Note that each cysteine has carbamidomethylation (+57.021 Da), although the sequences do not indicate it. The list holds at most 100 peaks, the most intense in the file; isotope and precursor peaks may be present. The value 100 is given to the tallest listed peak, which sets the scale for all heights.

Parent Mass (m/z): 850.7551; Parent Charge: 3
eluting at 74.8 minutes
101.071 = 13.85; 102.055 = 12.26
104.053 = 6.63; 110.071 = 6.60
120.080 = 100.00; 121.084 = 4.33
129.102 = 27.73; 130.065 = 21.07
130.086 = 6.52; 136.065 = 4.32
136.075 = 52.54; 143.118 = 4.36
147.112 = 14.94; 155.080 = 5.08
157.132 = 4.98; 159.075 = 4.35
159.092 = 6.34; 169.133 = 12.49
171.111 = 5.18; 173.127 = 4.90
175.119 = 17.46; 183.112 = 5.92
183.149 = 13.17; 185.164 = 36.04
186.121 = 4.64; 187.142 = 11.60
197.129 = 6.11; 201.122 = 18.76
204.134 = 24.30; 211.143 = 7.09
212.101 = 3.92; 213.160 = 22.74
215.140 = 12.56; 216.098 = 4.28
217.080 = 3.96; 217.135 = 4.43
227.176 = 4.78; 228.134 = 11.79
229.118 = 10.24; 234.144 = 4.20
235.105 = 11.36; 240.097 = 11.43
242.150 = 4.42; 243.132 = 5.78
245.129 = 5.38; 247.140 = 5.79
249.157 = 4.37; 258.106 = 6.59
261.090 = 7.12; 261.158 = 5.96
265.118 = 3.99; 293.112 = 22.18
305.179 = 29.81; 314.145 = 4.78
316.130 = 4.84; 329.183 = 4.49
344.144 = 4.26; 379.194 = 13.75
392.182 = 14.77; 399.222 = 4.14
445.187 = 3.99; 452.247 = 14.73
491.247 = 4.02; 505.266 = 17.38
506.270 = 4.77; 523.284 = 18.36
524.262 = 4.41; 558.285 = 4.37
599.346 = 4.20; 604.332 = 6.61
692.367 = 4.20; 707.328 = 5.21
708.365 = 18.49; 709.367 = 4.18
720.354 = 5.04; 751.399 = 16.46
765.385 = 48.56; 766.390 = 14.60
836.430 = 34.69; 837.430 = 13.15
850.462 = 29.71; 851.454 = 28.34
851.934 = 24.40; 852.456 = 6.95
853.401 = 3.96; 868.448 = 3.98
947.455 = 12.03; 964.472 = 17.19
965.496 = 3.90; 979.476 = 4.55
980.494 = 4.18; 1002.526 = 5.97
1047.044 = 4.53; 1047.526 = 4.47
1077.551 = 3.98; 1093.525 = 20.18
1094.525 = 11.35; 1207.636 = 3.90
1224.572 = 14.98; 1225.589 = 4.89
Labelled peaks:
imm Q 101.071
imm E 102.055
imm M 104.053
imm F 120.080
imm F isotope 121.084
y1-H2O 129.102
y1-NH3 130.086
imm Y 136.075
y1 147.112
int. TG 159.075
a2 185.164
y2-H2O 186.121
int. EV-CO 201.122
y2 204.134
b2 213.160
int. EV 229.118
int. SF 235.105
int. EQ-H2O 240.097
int. FP 245.129
int. EQ 258.106
int. ME 261.090
int. FL 261.158
int. YE-CO 265.118
int. YE 293.112
y3 305.179
int. QAGG 314.145
int. PMS 316.130
int. YEV 392.182
y4 452.247
b4 505.266
b4 isotope 506.270
y5 523.284
b5 604.332
y7 708.365
y7 isotope 709.367
b6 751.399
y8 765.385
y8 isotope 766.390
y9 836.430
y9 isotope 837.430
y10-NH3 947.455
y10 964.472
b8 979.476
y11 1093.525
y11 isotope 1094.525
y12 1224.572
Proposed sequence: VLYEVFPMSFLMEQAGGQAFTGK 99%
Modifications: none
Chemical formula: C118H176N26O33S2
Calculated mass: 2549.2335 Da
Intensity explained: 66%
Bond coverage: 16 of 22
Stretches of unproven order: V1-L2, Y3-E4, P7-M8, S9-L11, G17-Q18

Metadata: Taxon: Arabidopsis thaliana. The proteins were cleaved with trypsin. Run on Q Exactive Plus.